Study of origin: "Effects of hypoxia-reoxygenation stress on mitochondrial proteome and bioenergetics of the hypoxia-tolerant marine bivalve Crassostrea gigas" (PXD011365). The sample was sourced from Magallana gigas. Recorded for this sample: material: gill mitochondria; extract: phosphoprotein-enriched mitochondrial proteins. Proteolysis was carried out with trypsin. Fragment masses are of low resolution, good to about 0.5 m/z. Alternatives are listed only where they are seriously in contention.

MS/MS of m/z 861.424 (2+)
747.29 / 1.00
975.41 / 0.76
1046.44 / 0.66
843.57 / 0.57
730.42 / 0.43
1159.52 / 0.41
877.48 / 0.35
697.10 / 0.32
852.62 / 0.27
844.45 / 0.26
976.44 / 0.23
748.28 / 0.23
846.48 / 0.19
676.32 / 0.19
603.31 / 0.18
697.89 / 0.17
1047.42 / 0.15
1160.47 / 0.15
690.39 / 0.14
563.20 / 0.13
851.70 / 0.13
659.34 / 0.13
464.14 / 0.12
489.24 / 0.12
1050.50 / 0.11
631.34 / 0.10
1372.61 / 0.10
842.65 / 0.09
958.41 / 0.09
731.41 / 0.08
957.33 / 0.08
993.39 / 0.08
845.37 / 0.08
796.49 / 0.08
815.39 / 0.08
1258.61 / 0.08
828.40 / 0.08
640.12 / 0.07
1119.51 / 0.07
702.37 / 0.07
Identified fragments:
- y3+ +WQR, 489.24
- y4+ +N, 603.31
- y5+ +S, 690.39
- y8+ +LDG, 975.41
- y9+ +A, 1046.44
- y10+ +L, 1159.52
- y11+ +V, 1258.61
- y12+ +N, 1372.61
- b3+ +YWN, 464.14
- b4+ +V, 563.20
- b5+ +L, 676.32
- b10+, 1119.51
- b5-NH3+, 659.34
- y6+ or b6+, 747.29
- y8-H2O+ or b8-H2O+, 957.33
- b8-NH3+ or y8-NH3+, 958.41
- prec-H2O++, 852.62
- y8+ iso1, 976.44
- y9+ iso1, 1047.42
- y10+ iso1, 1160.47
Peptide candidates:
1) YWNVLALDGSNWQR: 0.99
Molecular formula: C79H112N22O22 | Matched intensity: 59% | Measured neutral mass: 1720.833 Da